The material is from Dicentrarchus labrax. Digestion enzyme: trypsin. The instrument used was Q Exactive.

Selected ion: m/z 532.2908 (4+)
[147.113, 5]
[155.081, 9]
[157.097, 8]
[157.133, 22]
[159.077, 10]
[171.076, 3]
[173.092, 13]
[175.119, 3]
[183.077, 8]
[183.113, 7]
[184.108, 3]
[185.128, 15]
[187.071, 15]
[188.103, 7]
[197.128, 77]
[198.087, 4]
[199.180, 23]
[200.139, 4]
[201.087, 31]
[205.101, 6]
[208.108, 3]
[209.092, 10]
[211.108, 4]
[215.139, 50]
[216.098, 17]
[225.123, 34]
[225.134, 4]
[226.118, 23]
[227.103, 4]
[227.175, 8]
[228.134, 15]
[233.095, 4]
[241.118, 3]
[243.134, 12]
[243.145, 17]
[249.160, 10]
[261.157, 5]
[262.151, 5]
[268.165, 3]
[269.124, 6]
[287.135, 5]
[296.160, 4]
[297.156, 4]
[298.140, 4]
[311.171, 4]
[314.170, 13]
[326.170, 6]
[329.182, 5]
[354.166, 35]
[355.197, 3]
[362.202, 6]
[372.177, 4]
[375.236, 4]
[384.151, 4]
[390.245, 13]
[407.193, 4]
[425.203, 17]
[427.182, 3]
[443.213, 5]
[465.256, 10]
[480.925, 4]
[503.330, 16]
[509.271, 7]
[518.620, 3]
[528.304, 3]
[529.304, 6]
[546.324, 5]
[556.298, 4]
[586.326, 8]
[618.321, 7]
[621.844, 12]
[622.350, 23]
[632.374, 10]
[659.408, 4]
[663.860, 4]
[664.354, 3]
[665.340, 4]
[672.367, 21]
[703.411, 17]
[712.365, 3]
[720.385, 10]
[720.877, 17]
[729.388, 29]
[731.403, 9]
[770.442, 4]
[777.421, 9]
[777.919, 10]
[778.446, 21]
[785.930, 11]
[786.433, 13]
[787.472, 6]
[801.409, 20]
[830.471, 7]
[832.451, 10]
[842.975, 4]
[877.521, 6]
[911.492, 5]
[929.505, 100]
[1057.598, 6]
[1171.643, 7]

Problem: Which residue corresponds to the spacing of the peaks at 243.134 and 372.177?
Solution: The separation is 129.043, consistent with glutamate (E) at residue mass 129.043.

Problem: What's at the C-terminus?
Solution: Lysine, K.

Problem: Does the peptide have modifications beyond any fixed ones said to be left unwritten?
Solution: No, none.

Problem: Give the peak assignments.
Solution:
| m/z | ion |
|---|---|
| 147.113 | y1 |
| 155.081 | internal TA-18 |
| 157.133 | internal AL-28 |
| 173.092 | internal TA |
| 183.077 | internal EA-18 |
| 185.128 | internal AL |
| 188.103 | internal NT-28 |
| 198.087 | internal NT-18 |
| 199.180 | internal LL-28 |
| 200.139 | internal LN-28 |
| 201.087 | internal EA |
| 209.092 | internal PE-18 |
| 215.139 | a2 |
| 216.098 | internal NT |
| 225.123 | b2-18 |
| 227.103 | internal PE |
| 227.175 | internal LL |
| 228.134 | internal LN |
| 243.134 | b2 |
| 243.145 | internal NK |
| 269.124 | internal NTA-18 |
| 287.135 | internal NTA |
| 296.160 | internal LEA-18 |
| 298.140 | internal PEA |
| 311.171 | internal LNT-18 |
| 314.170 | internal LEA |
| 329.182 | internal LNT |
| 354.166 | b3-18 |
| 355.197 | internal KPE |
| 372.177 | b3 |
| 390.245 | y3 |
| 425.203 | b4-18 |
| 427.182 | internal PEAE |
| 443.213 | b4 |
| 465.256 | y8^2 |
| 503.330 | y4 |
| 528.304 | a5 |
| 529.304 | y9^2 |
| 556.298 | b5 |
| 586.326 | y10^2 |
| 621.844 | y11^2 |
| 632.374 | y5 |
| 663.860 | y12-17^2 |
| 672.367 | y12^2 |
| 703.411 | y6 |
| 720.385 | y13-18^2 |
| 720.877 | y13-17^2 |
| 729.388 | y13^2 |
| 777.421 | y14-17^2 |
| 777.919 | y14-17^2 M+1 |
| 785.930 | y14^2 |
| 786.433 | y14^2 M+1 |
| 832.451 | y7 |
| 911.492 | y8-18 |
| 929.505 | y8 |
| 1057.598 | y9 |
| 1171.643 | y10 |

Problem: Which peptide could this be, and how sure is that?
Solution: ELEALLNTANKPEAEISRK
How sure: high, 99%

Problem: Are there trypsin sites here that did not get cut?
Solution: No cut occurred after R18, so the count is 1.

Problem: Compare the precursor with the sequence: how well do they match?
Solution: Against the calculated m/z of 532.2918, the error is -1.8 ppm.

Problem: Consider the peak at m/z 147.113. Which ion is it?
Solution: It is y1 at m/z 147.113: the last residue (K), charge 1+.

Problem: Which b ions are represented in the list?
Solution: b2, b3, b4 and b5.